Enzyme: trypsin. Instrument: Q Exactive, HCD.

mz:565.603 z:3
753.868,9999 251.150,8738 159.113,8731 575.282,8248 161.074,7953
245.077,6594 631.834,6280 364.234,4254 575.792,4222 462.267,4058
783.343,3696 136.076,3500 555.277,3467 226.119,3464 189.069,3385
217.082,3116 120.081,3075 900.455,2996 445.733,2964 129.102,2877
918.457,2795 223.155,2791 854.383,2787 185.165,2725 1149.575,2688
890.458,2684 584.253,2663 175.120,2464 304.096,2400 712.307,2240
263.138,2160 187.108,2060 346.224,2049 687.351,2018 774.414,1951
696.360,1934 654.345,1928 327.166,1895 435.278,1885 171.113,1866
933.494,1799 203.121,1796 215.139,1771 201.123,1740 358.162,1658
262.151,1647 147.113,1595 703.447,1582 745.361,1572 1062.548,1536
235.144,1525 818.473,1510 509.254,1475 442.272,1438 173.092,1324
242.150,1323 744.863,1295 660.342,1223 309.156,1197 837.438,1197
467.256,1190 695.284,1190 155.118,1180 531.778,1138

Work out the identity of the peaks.
mz,ion
753.868,y13++
161.074,a2
631.834,y11++
462.267,y4
189.069,b2
1149.575,y10
175.120,y1
304.096,b3
687.351,y12-H2O++
696.360,y12++
933.494,y8
358.162,int. DEL
262.151,y2
703.447,y6
745.361,y13-NH3++
1062.548,y9
818.473,y7
744.863,y13-H2O++
467.256,y8++
531.778,y9++

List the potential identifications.
GMDELSEDDKLTVSR
Conf.: firm, 99%

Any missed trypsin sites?
Uncut after K10; total 1.

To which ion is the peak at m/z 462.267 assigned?
The m/z 462.267 peak is y4, meaning the last 4 residues (TVSR), charge 1+.

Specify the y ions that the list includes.
y1, y2, y4, y6, y7, y8, y9, y10, y11, y12 and y13.

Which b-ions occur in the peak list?
b2 and b3.